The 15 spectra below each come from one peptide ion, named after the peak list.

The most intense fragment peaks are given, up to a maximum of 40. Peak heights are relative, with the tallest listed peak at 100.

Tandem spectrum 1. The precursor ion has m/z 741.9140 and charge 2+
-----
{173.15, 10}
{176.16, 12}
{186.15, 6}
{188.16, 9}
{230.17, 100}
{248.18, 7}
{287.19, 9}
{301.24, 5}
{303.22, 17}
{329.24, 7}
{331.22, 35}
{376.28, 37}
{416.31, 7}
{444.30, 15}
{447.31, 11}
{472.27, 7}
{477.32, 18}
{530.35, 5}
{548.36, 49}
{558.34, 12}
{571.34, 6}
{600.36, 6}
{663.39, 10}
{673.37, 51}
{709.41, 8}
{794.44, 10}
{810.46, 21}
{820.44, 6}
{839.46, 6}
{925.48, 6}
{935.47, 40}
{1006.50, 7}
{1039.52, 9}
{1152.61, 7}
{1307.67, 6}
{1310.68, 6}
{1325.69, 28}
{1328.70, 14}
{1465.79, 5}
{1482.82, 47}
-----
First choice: [TMT6plex]-TLNDFDATK[TMT6plex]
How sure: secure
Formula: C60[13C]8H109N13[15N]2O21
Measured neutral mass: 1481.813 Da
Identified fragments:
-----
{173.15, 10} ?
{176.16, 12} ?
{186.15, 6} ?
{188.16, 9} ?
{230.17, 100} cleaved tag
{248.18, 7} ?
{287.19, 9} ?
{301.24, 5} ?
{303.22, 17} a1
{329.24, 7} ?
{331.22, 35} b1
{376.28, 37} y1
{416.31, 7} a2
{444.30, 15} b2
{447.31, 11} ?
{472.27, 7} ?
{477.32, 18} y2
{530.35, 5} a3
{548.36, 49} y3
{558.34, 12} b3
{571.34, 6} ?
{600.36, 6} ?
{663.39, 10} y4
{673.37, 51} b4
{709.41, 8} ?
{794.44, 10} ?
{810.46, 21} y5
{820.44, 6} b5
{839.46, 6} ?
{925.48, 6} y6
{935.47, 40} b6
{1006.50, 7} b7
{1039.52, 9} y7
{1152.61, 7} y8
{1307.67, 6} ?
{1310.68, 6} ?
{1325.69, 28} ?
{1328.70, 14} ?
{1465.79, 5} ?
{1482.82, 47} p
-----

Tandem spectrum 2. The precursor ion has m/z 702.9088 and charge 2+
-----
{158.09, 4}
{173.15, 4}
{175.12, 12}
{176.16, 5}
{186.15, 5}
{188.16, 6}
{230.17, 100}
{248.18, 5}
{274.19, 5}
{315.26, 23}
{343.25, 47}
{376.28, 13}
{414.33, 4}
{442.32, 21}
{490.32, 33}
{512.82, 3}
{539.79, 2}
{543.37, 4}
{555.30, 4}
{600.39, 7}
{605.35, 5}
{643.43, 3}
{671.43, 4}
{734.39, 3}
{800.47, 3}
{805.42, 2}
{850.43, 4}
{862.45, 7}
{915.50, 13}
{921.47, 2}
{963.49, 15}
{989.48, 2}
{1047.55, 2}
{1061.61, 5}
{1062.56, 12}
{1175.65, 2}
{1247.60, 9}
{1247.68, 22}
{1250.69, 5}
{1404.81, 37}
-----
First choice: [TMT6plex]-LVTGAEDNK[TMT6plex]
How sure: secure
Formula: C55[13C]8H107N13[15N]2O20
Measured neutral mass: 1403.803 Da
Identified fragments:
-----
{158.09, 4} ?
{173.15, 4} ?
{175.12, 12} ?
{176.16, 5} ?
{186.15, 5} ?
{188.16, 6} ?
{230.17, 100} cleaved tag
{248.18, 5} ?
{274.19, 5} ?
{315.26, 23} a1
{343.25, 47} b1
{376.28, 13} y1
{414.33, 4} a2
{442.32, 21} b2
{490.32, 33} y2
{512.82, 3} ?
{539.79, 2} ?
{543.37, 4} b3
{555.30, 4} ?
{600.39, 7} b4
{605.35, 5} y3
{643.43, 3} a5
{671.43, 4} b5
{734.39, 3} y4
{800.47, 3} b6
{805.42, 2} y5
{850.43, 4} ?
{862.45, 7} y6
{915.50, 13} b7
{921.47, 2} ?
{963.49, 15} y7
{989.48, 2} ?
{1047.55, 2} ?
{1061.61, 5} ?
{1062.56, 12} y8
{1175.65, 2} ?
{1247.60, 9} ?
{1247.68, 22} ?
{1250.69, 5} ?
{1404.81, 37} p
-----

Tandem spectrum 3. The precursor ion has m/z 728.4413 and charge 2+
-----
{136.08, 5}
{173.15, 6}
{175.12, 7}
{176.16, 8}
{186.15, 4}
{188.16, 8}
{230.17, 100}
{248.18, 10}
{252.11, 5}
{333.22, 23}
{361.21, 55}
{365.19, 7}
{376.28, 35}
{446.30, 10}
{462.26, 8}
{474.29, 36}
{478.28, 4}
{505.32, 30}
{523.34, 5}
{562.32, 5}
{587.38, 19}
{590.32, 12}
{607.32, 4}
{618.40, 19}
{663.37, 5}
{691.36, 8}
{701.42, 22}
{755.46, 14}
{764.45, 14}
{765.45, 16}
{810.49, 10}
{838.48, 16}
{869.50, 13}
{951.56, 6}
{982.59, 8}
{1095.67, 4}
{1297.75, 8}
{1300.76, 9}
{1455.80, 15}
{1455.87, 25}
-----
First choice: [TMT6plex]-MIINHIEK[TMT6plex]
How sure: secure
Formula: C60[13C]8H116N14[15N]2O16S
Measured neutral mass: 1454.868 Da
Identified fragments:
-----
{136.08, 5} ?
{173.15, 6} ?
{175.12, 7} ?
{176.16, 8} ?
{186.15, 4} ?
{188.16, 8} ?
{230.17, 100} cleaved tag
{248.18, 10} ?
{252.11, 5} internal-NH
{333.22, 23} a1
{361.21, 55} b1
{365.19, 7} internal-INH
{376.28, 35} y1
{446.30, 10} a2
{462.26, 8} ?
{474.29, 36} b2
{478.28, 4} internal-IINH
{505.32, 30} y2
{523.34, 5} ?
{562.32, 5} ?
{587.38, 19} b3
{590.32, 12} ?
{607.32, 4} ?
{618.40, 19} y3
{663.37, 5} ?
{691.36, 8} ?
{701.42, 22} b4
{755.46, 14} y4
{764.45, 14} ?
{765.45, 16} ?
{810.49, 10} a5
{838.48, 16} b5
{869.50, 13} y5
{951.56, 6} b6
{982.59, 8} y6
{1095.67, 4} y7
{1297.75, 8} ?
{1300.76, 9} ?
{1455.80, 15} ?
{1455.87, 25} p
-----

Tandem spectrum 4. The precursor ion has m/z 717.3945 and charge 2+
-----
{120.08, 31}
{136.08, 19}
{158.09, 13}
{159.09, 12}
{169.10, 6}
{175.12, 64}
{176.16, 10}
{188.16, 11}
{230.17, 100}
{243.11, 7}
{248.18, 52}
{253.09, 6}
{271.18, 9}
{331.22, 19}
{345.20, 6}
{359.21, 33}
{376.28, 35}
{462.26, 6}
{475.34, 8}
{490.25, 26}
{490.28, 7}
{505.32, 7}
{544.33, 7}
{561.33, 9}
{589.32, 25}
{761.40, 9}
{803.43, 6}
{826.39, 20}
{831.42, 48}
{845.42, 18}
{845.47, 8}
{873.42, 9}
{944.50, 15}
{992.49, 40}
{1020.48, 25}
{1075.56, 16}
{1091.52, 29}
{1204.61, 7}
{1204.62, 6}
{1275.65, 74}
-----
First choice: [TMT6plex]-EMVQNLMALR
How sure: secure
Formula: C58[13C]4H109N16[15N]O17S2
Measured neutral mass: 1432.774 Da
Identified fragments:
-----
{120.08, 31} ?
{136.08, 19} ?
{158.09, 13} y1-NH3
{159.09, 12} ?
{169.10, 6} ?
{175.12, 64} y1
{176.16, 10} ?
{188.16, 11} ?
{230.17, 100} cleaved tag
{243.11, 7} ?
{248.18, 52} ?
{253.09, 6} ?
{271.18, 9} y2-NH3
{331.22, 19} a1
{345.20, 6} ?
{359.21, 33} b1
{376.28, 35} ?
{462.26, 6} a2
{475.34, 8} ?
{490.25, 26} b2
{490.28, 7} y4
{505.32, 7} ?
{544.33, 7} ?
{561.33, 9} a3
{589.32, 25} b3
{761.40, 9} ?
{803.43, 6} a5
{826.39, 20} ?
{831.42, 48} b5
{845.42, 18} ?
{845.47, 8} y7
{873.42, 9} ?
{944.50, 15} b6
{992.49, 40} ?
{1020.48, 25} ?
{1075.56, 16} ?
{1091.52, 29} ?
{1204.61, 7} ?
{1204.62, 6} ?
{1275.65, 74} ?
-----

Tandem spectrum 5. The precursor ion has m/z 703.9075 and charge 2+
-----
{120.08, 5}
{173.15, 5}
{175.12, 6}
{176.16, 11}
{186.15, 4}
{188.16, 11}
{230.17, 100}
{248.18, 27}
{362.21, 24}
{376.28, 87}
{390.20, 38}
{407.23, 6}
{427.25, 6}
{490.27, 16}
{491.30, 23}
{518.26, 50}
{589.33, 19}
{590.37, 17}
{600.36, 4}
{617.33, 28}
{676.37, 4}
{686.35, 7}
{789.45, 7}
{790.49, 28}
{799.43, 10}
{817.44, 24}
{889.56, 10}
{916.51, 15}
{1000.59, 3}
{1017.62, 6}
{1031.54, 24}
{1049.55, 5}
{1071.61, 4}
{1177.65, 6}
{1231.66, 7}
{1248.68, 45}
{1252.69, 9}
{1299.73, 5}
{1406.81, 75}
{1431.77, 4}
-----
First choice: [TMT6plex]-C[Carbamidomethyl]QVSLVDK[TMT6plex]
How sure: secure
Formula: C55[13C]8H109N13[15N]2O18S
Measured neutral mass: 1405.800 Da
Identified fragments:
-----
{120.08, 5} ?
{173.15, 5} ?
{175.12, 6} ?
{176.16, 11} ?
{186.15, 4} ?
{188.16, 11} ?
{230.17, 100} cleaved tag
{248.18, 27} ?
{362.21, 24} a1
{376.28, 87} y1
{390.20, 38} b1
{407.23, 6} ?
{427.25, 6} ?
{490.27, 16} a2
{491.30, 23} y2
{518.26, 50} b2
{589.33, 19} a3
{590.37, 17} y3
{600.36, 4} ?
{617.33, 28} b3
{676.37, 4} ?
{686.35, 7} b4-H2O
{789.45, 7} a5
{790.49, 28} y5
{799.43, 10} b5-H2O
{817.44, 24} b5
{889.56, 10} y6
{916.51, 15} b6
{1000.59, 3} y7-NH3
{1017.62, 6} y7
{1031.54, 24} b7
{1049.55, 5} ?
{1071.61, 4} ?
{1177.65, 6} ?
{1231.66, 7} ?
{1248.68, 45} ?
{1252.69, 9} ?
{1299.73, 5} ?
{1406.81, 75} p
{1431.77, 4} ?
-----

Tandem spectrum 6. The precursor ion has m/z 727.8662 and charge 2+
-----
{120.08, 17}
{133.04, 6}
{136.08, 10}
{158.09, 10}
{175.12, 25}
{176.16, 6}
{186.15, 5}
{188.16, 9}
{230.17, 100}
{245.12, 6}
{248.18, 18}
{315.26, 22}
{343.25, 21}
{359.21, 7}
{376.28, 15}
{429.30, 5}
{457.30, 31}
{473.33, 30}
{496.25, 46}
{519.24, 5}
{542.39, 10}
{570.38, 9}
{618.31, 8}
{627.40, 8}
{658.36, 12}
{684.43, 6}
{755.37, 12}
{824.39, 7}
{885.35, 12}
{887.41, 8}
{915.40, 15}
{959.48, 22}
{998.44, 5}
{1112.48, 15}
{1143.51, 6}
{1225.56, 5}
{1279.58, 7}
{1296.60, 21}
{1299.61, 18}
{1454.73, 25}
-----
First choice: [TMT6plex]-INIGGC[Carbamidomethyl]DFSSR
How sure: secure
Formula: C58[13C]4H100N17[15N]O20S
Measured neutral mass: 1453.718 Da
Identified fragments:
-----
{120.08, 17} immonium F
{133.04, 6} immonium C(cam)
{136.08, 10} ?
{158.09, 10} y1-NH3
{175.12, 25} y1
{176.16, 6} ?
{186.15, 5} ?
{188.16, 9} ?
{230.17, 100} cleaved tag
{245.12, 6} y2-NH3
{248.18, 18} ?
{315.26, 22} a1
{343.25, 21} b1
{359.21, 7} ?
{376.28, 15} ?
{429.30, 5} a2
{457.30, 31} b2
{473.33, 30} ?
{496.25, 46} y4
{519.24, 5} ?
{542.39, 10} a3
{570.38, 9} b3
{618.31, 8} ?
{627.40, 8} b4
{658.36, 12} ?
{684.43, 6} b5
{755.37, 12} ?
{824.39, 7} ?
{885.35, 12} y8
{887.41, 8} ?
{915.40, 15} ?
{959.48, 22} b7
{998.44, 5} y9
{1112.48, 15} y10
{1143.51, 6} ?
{1225.56, 5} ?
{1279.58, 7} ?
{1296.60, 21} ?
{1299.61, 18} ?
{1454.73, 25} p
-----

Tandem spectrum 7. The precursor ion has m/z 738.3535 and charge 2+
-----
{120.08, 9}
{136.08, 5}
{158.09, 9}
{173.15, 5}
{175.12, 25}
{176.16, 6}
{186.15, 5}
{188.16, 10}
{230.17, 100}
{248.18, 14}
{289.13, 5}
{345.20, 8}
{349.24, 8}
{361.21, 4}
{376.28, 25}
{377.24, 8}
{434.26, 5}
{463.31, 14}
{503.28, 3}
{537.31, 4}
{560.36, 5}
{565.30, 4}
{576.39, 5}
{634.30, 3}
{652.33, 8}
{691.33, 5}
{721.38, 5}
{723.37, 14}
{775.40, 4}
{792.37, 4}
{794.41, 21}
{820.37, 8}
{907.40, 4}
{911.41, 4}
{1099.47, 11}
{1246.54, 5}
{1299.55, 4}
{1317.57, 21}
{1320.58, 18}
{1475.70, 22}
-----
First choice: [TMT6plex]-FGM[Oxidation]AAAMSGTMR
How sure: probable
Formula: C58[13C]4H103N16[15N]O18S3
Measured neutral mass: 1474.692 Da
Identified fragments:
-----
{120.08, 9} immonium F
{136.08, 5} ?
{158.09, 9} y1-NH3
{173.15, 5} ?
{175.12, 25} y1
{176.16, 6} ?
{186.15, 5} ?
{188.16, 10} ?
{230.17, 100} cleaved tag
{248.18, 14} ?
{289.13, 5} y2-NH3
{345.20, 8} ?
{349.24, 8} a1
{361.21, 4} ?
{376.28, 25} ?
{377.24, 8} b1
{434.26, 5} b2
{463.31, 14} ?
{503.28, 3} ?
{537.31, 4} ?
{560.36, 5} ?
{565.30, 4} ?
{576.39, 5} ?
{634.30, 3} ?
{652.33, 8} b4
{691.33, 5} ?
{721.38, 5} ?
{723.37, 14} b5
{775.40, 4} ?
{792.37, 4} ?
{794.41, 21} b6
{820.37, 8} ?
{907.40, 4} ?
{911.41, 4} ?
{1099.47, 11} y11
{1246.54, 5} ?
{1299.55, 4} ?
{1317.57, 21} ?
{1320.58, 18} ?
{1475.70, 22} p
-----

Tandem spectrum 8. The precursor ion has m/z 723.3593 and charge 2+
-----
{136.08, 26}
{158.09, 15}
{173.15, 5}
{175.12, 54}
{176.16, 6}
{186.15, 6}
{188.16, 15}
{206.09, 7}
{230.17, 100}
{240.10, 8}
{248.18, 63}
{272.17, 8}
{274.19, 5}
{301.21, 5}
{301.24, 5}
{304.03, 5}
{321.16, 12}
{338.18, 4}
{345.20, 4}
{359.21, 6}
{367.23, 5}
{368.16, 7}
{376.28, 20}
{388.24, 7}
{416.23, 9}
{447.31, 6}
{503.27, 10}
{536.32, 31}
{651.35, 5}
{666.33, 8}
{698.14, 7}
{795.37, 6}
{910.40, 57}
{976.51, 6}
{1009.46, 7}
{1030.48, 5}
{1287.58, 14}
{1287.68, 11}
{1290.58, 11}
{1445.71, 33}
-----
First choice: [TMT6plex]-GESYEDVVYR
How sure: secure
Formula: C61[13C]4H97N14[15N]O22
Measured neutral mass: 1444.704 Da
Identified fragments:
-----
{136.08, 26} immonium Y
{158.09, 15} y1-NH3
{173.15, 5} ?
{175.12, 54} y1
{176.16, 6} ?
{186.15, 6} ?
{188.16, 15} ?
{206.09, 7} ?
{230.17, 100} cleaved tag
{240.10, 8} ?
{248.18, 63} ?
{272.17, 8} ?
{274.19, 5} ?
{301.21, 5} ?
{301.24, 5} ?
{304.03, 5} ?
{321.16, 12} y2-NH3
{338.18, 4} y2
{345.20, 4} ?
{359.21, 6} ?
{367.23, 5} ?
{368.16, 7} ?
{376.28, 20} ?
{388.24, 7} a2
{416.23, 9} b2
{447.31, 6} ?
{503.27, 10} b3
{536.32, 31} y4
{651.35, 5} y5
{666.33, 8} b4
{698.14, 7} ?
{795.37, 6} b5
{910.40, 57} b6
{976.51, 6} ?
{1009.46, 7} b7
{1030.48, 5} y8
{1287.58, 14} ?
{1287.68, 11} ?
{1290.58, 11} ?
{1445.71, 33} p
-----

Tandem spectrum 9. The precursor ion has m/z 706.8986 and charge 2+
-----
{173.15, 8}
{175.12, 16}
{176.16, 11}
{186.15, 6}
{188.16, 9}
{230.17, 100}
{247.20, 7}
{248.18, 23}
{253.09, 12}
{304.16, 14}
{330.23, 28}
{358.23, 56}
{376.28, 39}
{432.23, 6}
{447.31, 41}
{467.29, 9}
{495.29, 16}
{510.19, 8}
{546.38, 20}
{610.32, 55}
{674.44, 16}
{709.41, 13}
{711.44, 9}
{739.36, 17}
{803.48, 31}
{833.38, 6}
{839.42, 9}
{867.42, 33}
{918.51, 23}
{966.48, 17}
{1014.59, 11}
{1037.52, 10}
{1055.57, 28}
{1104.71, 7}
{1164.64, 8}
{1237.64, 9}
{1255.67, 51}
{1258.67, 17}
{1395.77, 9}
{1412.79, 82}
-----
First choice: [TMT6plex]-QHDEQVAK[TMT6plex]
How sure: secure
Formula: C55[13C]8H103N15[15N]2O19
Measured neutral mass: 1411.783 Da
Identified fragments:
-----
{173.15, 8} ?
{175.12, 16} ?
{176.16, 11} ?
{186.15, 6} ?
{188.16, 9} ?
{230.17, 100} cleaved tag
{247.20, 7} ?
{248.18, 23} ?
{253.09, 12} internal-HD
{304.16, 14} ?
{330.23, 28} a1
{358.23, 56} b1
{376.28, 39} y1
{432.23, 6} ?
{447.31, 41} y2
{467.29, 9} a2
{495.29, 16} b2
{510.19, 8} internal-HDEQ
{546.38, 20} y3
{610.32, 55} b3
{674.44, 16} y4
{709.41, 13} ?
{711.44, 9} ?
{739.36, 17} b4
{803.48, 31} y5
{833.38, 6} ?
{839.42, 9} a5
{867.42, 33} b5
{918.51, 23} y6
{966.48, 17} b6
{1014.59, 11} ?
{1037.52, 10} b7
{1055.57, 28} y7
{1104.71, 7} ?
{1164.64, 8} ?
{1237.64, 9} ?
{1255.67, 51} ?
{1258.67, 17} ?
{1395.77, 9} ?
{1412.79, 82} p
-----

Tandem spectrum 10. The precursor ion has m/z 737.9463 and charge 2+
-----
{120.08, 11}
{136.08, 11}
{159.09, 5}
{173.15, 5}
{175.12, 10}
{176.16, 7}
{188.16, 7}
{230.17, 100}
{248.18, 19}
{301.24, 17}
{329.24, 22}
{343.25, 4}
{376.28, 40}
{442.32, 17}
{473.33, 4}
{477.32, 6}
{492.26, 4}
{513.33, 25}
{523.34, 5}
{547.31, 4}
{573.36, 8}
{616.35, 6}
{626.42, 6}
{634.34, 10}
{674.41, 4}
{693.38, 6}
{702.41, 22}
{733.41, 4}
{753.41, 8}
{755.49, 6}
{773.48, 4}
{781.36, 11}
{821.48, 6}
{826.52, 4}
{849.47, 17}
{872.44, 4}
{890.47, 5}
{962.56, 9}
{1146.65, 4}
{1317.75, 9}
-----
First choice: [TMT6plex]-VLMEFIHK[TMT6plex]
How sure: secure
Formula: C64[13C]8H117N13[15N]2O15S
Measured neutral mass: 1473.878 Da
Identified fragments:
-----
{120.08, 11} immonium F
{136.08, 11} ?
{159.09, 5} ?
{173.15, 5} ?
{175.12, 10} ?
{176.16, 7} ?
{188.16, 7} ?
{230.17, 100} cleaved tag
{248.18, 19} ?
{301.24, 17} a1
{329.24, 22} b1
{343.25, 4} ?
{376.28, 40} y1
{442.32, 17} b2
{473.33, 4} ?
{477.32, 6} ?
{492.26, 4} ?
{513.33, 25} y2
{523.34, 5} ?
{547.31, 4} ?
{573.36, 8} b3
{616.35, 6} ?
{626.42, 6} y3
{634.34, 10} ?
{674.41, 4} a4
{693.38, 6} ?
{702.41, 22} b4
{733.41, 4} ?
{753.41, 8} ?
{755.49, 6} ?
{773.48, 4} y4
{781.36, 11} ?
{821.48, 6} a5
{826.52, 4} ?
{849.47, 17} b5
{872.44, 4} ?
{890.47, 5} ?
{962.56, 9} b6
{1146.65, 4} y7
{1317.75, 9} ?
-----

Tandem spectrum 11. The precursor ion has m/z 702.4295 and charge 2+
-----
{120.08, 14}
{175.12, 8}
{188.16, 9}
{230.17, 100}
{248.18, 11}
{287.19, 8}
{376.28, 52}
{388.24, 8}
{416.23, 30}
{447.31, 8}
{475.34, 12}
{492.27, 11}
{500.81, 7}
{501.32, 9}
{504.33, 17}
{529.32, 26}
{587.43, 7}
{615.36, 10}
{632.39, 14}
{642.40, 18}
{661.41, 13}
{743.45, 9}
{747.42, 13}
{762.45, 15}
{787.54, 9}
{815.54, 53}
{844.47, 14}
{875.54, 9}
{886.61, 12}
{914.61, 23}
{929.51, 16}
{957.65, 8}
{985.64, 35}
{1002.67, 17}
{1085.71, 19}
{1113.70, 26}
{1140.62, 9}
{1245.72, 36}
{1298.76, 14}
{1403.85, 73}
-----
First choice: [TMT6plex]-GELLTGEVK[TMT6plex]
How sure: secure
Formula: C57[13C]8H112N12[15N]2O19
Measured neutral mass: 1402.844 Da
Identified fragments:
-----
{120.08, 14} ?
{175.12, 8} ?
{188.16, 9} ?
{230.17, 100} cleaved tag
{248.18, 11} ?
{287.19, 8} b1
{376.28, 52} y1
{388.24, 8} a2
{416.23, 30} b2
{447.31, 8} ?
{475.34, 12} y2
{492.27, 11} ?
{500.81, 7} ?
{501.32, 9} a3
{504.33, 17} ?
{529.32, 26} b3
{587.43, 7} ?
{615.36, 10} ?
{632.39, 14} ?
{642.40, 18} b4
{661.41, 13} y4
{743.45, 9} b5
{747.42, 13} ?
{762.45, 15} y5
{787.54, 9} ?
{815.54, 53} ?
{844.47, 14} ?
{875.54, 9} y6
{886.61, 12} ?
{914.61, 23} ?
{929.51, 16} b7
{957.65, 8} ?
{985.64, 35} ?
{1002.67, 17} ?
{1085.71, 19} ?
{1113.70, 26} ?
{1140.62, 9} ?
{1245.72, 36} ?
{1298.76, 14} ?
{1403.85, 73} p
-----

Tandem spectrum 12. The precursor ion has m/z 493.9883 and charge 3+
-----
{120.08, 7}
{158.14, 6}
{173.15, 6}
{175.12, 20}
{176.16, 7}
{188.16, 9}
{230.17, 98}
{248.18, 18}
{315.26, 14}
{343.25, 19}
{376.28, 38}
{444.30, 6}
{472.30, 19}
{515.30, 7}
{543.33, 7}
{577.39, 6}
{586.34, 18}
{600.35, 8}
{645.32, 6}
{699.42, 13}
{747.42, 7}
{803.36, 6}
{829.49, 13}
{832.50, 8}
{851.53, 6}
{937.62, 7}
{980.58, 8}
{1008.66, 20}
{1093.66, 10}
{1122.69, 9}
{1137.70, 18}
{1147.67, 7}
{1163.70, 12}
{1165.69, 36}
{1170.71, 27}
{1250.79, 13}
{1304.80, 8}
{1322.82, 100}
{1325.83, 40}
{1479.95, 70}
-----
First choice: [TMT6plex]-LEAGFK[TMT6plex]K[TMT6plex]
How sure: secure
Formula: C61[13C]12H121N12[15N]3O16
Measured neutral mass: 1478.943 Da
Identified fragments:
-----
{120.08, 7} immonium F
{158.14, 6} ?
{173.15, 6} ?
{175.12, 20} ?
{176.16, 7} ?
{188.16, 9} ?
{230.17, 98} cleaved tag
{248.18, 18} ?
{315.26, 14} a1
{343.25, 19} b1
{376.28, 38} y1
{444.30, 6} a2
{472.30, 19} b2
{515.30, 7} ?
{543.33, 7} b3
{577.39, 6} ?
{586.34, 18} ?
{600.35, 8} b4
{645.32, 6} ?
{699.42, 13} ?
{747.42, 7} b5
{803.36, 6} ?
{829.49, 13} ?
{832.50, 8} ?
{851.53, 6} ?
{937.62, 7} y4
{980.58, 8} ?
{1008.66, 20} y5
{1093.66, 10} ?
{1122.69, 9} ?
{1137.70, 18} y6
{1147.67, 7} ?
{1163.70, 12} ?
{1165.69, 36} ?
{1170.71, 27} ?
{1250.79, 13} ?
{1304.80, 8} ?
{1322.82, 100} ?
{1325.83, 40} ?
{1479.95, 70} p
-----

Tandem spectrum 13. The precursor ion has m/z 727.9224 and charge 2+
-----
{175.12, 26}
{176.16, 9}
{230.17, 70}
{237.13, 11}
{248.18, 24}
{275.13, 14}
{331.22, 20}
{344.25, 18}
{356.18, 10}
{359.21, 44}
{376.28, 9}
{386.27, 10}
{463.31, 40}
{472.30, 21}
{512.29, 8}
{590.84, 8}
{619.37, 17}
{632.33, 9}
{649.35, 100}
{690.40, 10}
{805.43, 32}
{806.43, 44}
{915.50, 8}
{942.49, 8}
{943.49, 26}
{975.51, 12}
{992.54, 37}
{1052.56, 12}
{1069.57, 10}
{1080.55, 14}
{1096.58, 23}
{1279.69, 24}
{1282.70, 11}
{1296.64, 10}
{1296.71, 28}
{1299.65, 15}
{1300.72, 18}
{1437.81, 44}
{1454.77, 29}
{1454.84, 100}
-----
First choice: [TMT6plex]-RGFVTSDSK[TMT6plex]
How sure: probable
Formula: C58[13C]8H109N15[15N]2O19
Measured neutral mass: 1453.830 Da
Identified fragments:
-----
{175.12, 26} ?
{176.16, 9} ?
{230.17, 70} cleaved tag
{237.13, 11} ?
{248.18, 24} ?
{275.13, 14} ?
{331.22, 20} ?
{344.25, 18} ?
{356.18, 10} ?
{359.21, 44} ?
{376.28, 9} y1
{386.27, 10} b1
{463.31, 40} y2
{472.30, 21} ?
{512.29, 8} ?
{590.84, 8} ?
{619.37, 17} ?
{632.33, 9} ?
{649.35, 100} ?
{690.40, 10} ?
{805.43, 32} ?
{806.43, 44} ?
{915.50, 8} ?
{942.49, 8} ?
{943.49, 26} ?
{975.51, 12} b7-NH3
{992.54, 37} b7
{1052.56, 12} y8-NH3
{1069.57, 10} y8
{1080.55, 14} ?
{1096.58, 23} ?
{1279.69, 24} ?
{1282.70, 11} ?
{1296.64, 10} ?
{1296.71, 28} ?
{1299.65, 15} ?
{1300.72, 18} ?
{1437.81, 44} ?
{1454.77, 29} ?
{1454.84, 100} p
-----

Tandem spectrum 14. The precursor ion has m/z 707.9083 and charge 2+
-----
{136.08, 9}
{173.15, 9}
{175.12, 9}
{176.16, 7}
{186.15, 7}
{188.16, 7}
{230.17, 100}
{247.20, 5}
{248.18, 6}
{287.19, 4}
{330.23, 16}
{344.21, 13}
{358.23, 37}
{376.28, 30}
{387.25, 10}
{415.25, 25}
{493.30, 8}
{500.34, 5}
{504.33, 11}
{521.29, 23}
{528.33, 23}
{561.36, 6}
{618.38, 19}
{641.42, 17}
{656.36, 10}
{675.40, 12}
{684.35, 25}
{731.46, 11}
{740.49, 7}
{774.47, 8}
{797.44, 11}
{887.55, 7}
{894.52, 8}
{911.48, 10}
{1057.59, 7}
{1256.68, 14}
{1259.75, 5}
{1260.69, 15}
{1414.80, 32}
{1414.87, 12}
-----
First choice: [TMT6plex]-QYYLNQK[TMT6plex]
How sure: secure
Formula: C60[13C]8H105N13[15N]2O17
Measured neutral mass: 1413.802 Da
Identified fragments:
-----
{136.08, 9} immonium Y
{173.15, 9} ?
{175.12, 9} ?
{176.16, 7} ?
{186.15, 7} ?
{188.16, 7} ?
{230.17, 100} cleaved tag
{247.20, 5} ?
{248.18, 6} ?
{287.19, 4} ?
{330.23, 16} a1
{344.21, 13} ?
{358.23, 37} b1
{376.28, 30} y1
{387.25, 10} ?
{415.25, 25} ?
{493.30, 8} a2
{500.34, 5} ?
{504.33, 11} y2
{521.29, 23} b2
{528.33, 23} ?
{561.36, 6} ?
{618.38, 19} y3
{641.42, 17} ?
{656.36, 10} a3
{675.40, 12} ?
{684.35, 25} b3
{731.46, 11} y4
{740.49, 7} ?
{774.47, 8} ?
{797.44, 11} b4
{887.55, 7} ?
{894.52, 8} y5
{911.48, 10} b5
{1057.59, 7} y6
{1256.68, 14} ?
{1259.75, 5} ?
{1260.69, 15} ?
{1414.80, 32} p
{1414.87, 12} ?
-----

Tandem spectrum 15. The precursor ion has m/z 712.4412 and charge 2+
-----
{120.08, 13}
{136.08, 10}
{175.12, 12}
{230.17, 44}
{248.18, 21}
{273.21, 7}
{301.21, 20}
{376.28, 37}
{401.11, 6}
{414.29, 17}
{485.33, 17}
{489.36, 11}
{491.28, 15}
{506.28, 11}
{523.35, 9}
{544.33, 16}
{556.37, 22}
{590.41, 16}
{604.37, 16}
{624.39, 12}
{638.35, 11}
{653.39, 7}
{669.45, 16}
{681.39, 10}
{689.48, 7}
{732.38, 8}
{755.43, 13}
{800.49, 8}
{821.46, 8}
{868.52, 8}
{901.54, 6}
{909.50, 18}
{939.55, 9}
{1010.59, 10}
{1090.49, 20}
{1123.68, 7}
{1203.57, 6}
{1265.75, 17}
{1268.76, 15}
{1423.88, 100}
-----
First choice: [TMT6plex]-ALAAIMTFK[TMT6plex]
How sure: secure
Formula: C61[13C]8H116N12[15N]2O15S
Measured neutral mass: 1422.868 Da
Identified fragments:
-----
{120.08, 13} immonium F
{136.08, 10} ?
{175.12, 12} ?
{230.17, 44} cleaved tag
{248.18, 21} ?
{273.21, 7} a1
{301.21, 20} b1
{376.28, 37} y1
{401.11, 6} ?
{414.29, 17} b2
{485.33, 17} b3
{489.36, 11} ?
{491.28, 15} ?
{506.28, 11} ?
{523.35, 9} y2
{544.33, 16} ?
{556.37, 22} b4
{590.41, 16} ?
{604.37, 16} ?
{624.39, 12} y3
{638.35, 11} ?
{653.39, 7} ?
{669.45, 16} b5
{681.39, 10} ?
{689.48, 7} ?
{732.38, 8} ?
{755.43, 13} y4
{800.49, 8} b6
{821.46, 8} ?
{868.52, 8} y5
{901.54, 6} b7
{909.50, 18} ?
{939.55, 9} y6
{1010.59, 10} y7
{1090.49, 20} ?
{1123.68, 7} y8
{1203.57, 6} ?
{1265.75, 17} ?
{1268.76, 15} ?
{1423.88, 100} p
-----

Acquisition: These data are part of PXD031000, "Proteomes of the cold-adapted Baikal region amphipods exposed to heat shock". Recorded for this sample: organism: Eulimnogammarus cyaneus; material: whole body; mixed conditions: heat shock (24.6 °C, 24 h), control 6 °C before and after exposition, pooled reference. Cleavage enzyme: trypsin. Spectrometer: Q Exactive. Note that fragments of known charge are reported as if singly charged.